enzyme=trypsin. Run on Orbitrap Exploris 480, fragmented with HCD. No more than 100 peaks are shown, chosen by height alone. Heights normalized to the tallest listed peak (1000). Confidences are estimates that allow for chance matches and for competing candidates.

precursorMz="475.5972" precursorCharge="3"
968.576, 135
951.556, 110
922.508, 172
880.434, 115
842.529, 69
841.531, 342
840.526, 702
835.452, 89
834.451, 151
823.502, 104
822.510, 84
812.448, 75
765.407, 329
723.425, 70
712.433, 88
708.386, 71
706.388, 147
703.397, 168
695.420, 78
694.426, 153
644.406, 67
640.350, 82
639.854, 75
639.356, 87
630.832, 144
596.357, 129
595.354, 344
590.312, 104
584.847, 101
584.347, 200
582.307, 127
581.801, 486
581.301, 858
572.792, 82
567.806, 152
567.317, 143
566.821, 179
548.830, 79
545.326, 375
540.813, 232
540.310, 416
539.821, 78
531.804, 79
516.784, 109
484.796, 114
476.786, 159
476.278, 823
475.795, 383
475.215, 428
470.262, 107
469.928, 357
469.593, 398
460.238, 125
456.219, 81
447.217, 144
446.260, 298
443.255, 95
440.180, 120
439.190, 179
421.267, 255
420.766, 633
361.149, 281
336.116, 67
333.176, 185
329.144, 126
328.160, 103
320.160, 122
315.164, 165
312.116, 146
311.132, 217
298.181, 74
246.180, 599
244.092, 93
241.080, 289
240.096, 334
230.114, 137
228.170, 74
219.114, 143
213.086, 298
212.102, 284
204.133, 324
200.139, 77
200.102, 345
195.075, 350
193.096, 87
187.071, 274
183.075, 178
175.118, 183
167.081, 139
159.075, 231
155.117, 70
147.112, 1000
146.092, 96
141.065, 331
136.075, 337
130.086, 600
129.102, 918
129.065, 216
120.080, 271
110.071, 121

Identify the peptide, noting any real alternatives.
QEAQQPVRIEVK
Posterior probability: 99%
Competing matches: none in contention

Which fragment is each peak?
129.102 (y1-H2O); 130.086 (y1-NH3); 147.112 (y1); 200.102 (int. AQ); 228.170 (y2-H2O); 230.114 (a2); 240.096 (b2-H2O); 241.080 (b2-NH3); 246.180 (y2); 311.132 (b3-H2O); 312.116 (b3-NH3); 328.160 (int. AQQ); 329.144 (b3); 420.766 (y7++); 421.267 (y7++ iso1); 439.190 (b4-H2O); 440.180 (b4-NH3); 460.238 (b8-H2O++); 469.593 (precursor-H2O+++); 469.928 (precursor-H2O+++ iso1); 470.262 (precursor-H2O+++ iso2); 484.796 (y8++); 516.784 (b9-H2O++); 539.821 (y9-H2O++); 540.310 (y9-NH3++); 540.813 (y9-NH3++ iso1); 548.830 (y9++); 581.301 (b10-H2O++); 581.801 (b10-H2O++ iso1); 582.307 (b10-H2O++ iso2); 584.347 (y10++); 584.847 (y10++ iso1); 590.312 (b10++); 595.354 (int. PVRIE); 596.357 (int. PVRIE iso1); 630.832 (b11-H2O++); 640.350 (y11-NH3++); 644.406 (y5); 694.426 (int. PVRIEV); 822.510 (y7-H2O); 823.502 (y7-NH3); 840.526 (y7); 841.531 (y7 iso1); 842.529 (y7 iso2); 951.556 (y8-NH3); 968.576 (y8)
Probably co-isolated: ADGYVLEGK, 2+, precursor 476.24. Ions: 187.071 (b2); 204.133 (y2); 244.092 (b3); 333.176 (y3); 446.260 (y4); 545.326 (y5); 708.386 (y6); 765.407 (y7); 880.434 (y8)